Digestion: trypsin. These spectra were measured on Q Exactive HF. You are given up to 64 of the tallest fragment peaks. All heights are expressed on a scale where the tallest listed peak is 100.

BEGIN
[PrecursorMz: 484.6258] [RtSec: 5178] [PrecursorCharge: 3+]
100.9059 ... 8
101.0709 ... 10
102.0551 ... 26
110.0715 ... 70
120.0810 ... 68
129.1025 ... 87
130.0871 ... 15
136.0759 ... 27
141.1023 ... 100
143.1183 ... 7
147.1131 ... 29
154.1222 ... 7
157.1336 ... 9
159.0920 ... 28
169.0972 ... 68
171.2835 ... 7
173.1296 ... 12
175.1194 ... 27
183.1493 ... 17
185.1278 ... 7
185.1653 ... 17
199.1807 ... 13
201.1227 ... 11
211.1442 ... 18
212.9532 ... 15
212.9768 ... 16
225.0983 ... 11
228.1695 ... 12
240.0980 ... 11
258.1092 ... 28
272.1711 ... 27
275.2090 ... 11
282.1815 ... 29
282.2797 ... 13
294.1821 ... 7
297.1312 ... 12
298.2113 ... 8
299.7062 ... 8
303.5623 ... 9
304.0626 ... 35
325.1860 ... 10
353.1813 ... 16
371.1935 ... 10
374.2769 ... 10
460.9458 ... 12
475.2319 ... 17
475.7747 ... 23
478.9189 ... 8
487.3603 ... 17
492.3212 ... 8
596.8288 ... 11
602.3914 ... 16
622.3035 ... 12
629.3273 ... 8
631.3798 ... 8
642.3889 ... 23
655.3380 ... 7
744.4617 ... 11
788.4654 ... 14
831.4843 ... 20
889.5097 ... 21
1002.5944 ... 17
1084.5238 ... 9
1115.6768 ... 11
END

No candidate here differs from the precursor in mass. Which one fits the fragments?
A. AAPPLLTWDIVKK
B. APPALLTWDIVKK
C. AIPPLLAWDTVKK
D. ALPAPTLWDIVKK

B. Per candidate, the matched b and y ions number 9 for A, 11 for B, 6 for C and 9 for D.

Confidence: 0.99
What each peak is: 129.1025 [y1-18] | 130.0871 [y1-17] | 141.1023 [a2] | 147.1131 [y1] | 159.0920 [imm W] | 169.0972 [b2] | 275.2090 [y2] | 282.1815 [internal-PAL] | 298.2113 [internal-ALL] | 374.2769 [y3] | 460.9458 [y12^3] | 487.3603 [y4] | 492.3212 [internal-PPALL] | 602.3914 [y5] | 642.3889 [y11^2] | 788.4654 [y6] | 889.5097 [y7] | 1002.5944 [y8] | 1115.6768 [y9]